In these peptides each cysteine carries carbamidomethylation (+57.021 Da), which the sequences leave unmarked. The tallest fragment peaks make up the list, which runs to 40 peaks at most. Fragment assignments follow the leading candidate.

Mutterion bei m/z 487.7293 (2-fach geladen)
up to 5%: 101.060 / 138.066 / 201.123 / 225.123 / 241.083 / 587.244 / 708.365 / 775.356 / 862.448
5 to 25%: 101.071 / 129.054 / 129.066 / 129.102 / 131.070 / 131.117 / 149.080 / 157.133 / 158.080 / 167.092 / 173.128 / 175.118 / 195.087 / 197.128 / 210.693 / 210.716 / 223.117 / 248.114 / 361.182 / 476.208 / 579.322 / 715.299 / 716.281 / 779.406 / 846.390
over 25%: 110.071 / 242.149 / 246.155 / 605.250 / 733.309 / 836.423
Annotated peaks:
175.12  y1
246.16  y2
361.18  y3
476.21  y4
605.25  y5
733.31  y6
846.39  y7
129.07  b2
242.15  b3
587.24  y5-H2O
715.30  y6-H2O
716.28  y6-NH3
101.07  a2
Sequence: GALQEDDAR 99%
Modifications: none | Formula: C38H63N13O17 | Calculated mass: 973.4465 Da | Explained intensity: 44% | Backbone bonds with an ion: 7 of 8 | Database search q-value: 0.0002 | From protein: Testis-specific serine/threonine-protein kinase 1 (Tssk1b, Q61241) | Residues: 106-114

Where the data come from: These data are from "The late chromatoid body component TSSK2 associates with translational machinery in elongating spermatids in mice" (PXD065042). The sample under study is from Mus musculus. Conditions of this sample: strain: C57BL/6; material: testis lysate; treatment: anti-TSSK2 immunoprecipitation; extract: co-immunoprecipitation on Protein G beads. Proteins were proteolysed with trypsin. Setup: Q Exactive HF, HCD.